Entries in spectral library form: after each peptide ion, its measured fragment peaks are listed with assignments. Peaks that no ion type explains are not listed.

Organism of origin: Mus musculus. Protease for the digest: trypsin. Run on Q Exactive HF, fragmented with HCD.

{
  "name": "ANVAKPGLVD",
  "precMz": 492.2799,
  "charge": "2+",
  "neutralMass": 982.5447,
  "peaks": [[158.092, 14, "a2"], [169.061, 32, "b2-NH3"], [186.087, 100, "b2"], [233.112, 8, "y2"], [268.165, 29, "PGL internal"], [285.155, 14, "b3"], [311.171, 8, "b7-NH3++"], [367.234, 19, "PGLV internal"], [396.260, 21, "VAKP internal"], [500.273, 53, "y5"], [628.367, 14, "y6"], [699.402, 25, "y7"], [734.421, 14, "b8-NH3"], [751.448, 10, "b8"], [798.471, 15, "y8"]]
}
Posterior probability: 99%

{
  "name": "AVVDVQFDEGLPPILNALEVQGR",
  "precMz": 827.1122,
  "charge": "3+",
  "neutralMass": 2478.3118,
  "peaks": [[120.081, 27, "imm(F)"], [143.117, 29, "a2"], [171.111, 17, "b2"], [175.117, 10, "y1"], [183.148, 23, "LP-CO internal"], [211.142, 16, "LP internal"], [215.137, 8, "LE-CO internal"], [228.133, 12, "VQ internal"], [243.132, 10, "LE internal"], [245.075, 7, "DE internal"], [270.178, 10, "b3"], [299.169, 13, "LNA internal"], [308.194, 16, "LPP internal"], [385.205, 16, "b4"], [421.278, 11, "LPPI internal"], [459.263, 18, "y4"], [490.225, 8, "DVQF internal"], [588.306, 18, "y5"], [605.347, 13, "y11++"], [606.357, 18, "PPILNA internal"], [653.874, 100, "y12++"], [701.385, 28, "y6"], [772.426, 13, "y7"], [886.471, 30, "y8"], [999.553, 18, "y9"], [1209.694, 9, "y11"], [1210.689, 11, "y11 13C"], [1306.746, 10, "y12"], [1307.748, 12, "y12 13C"]]
}
Posterior probability: 99%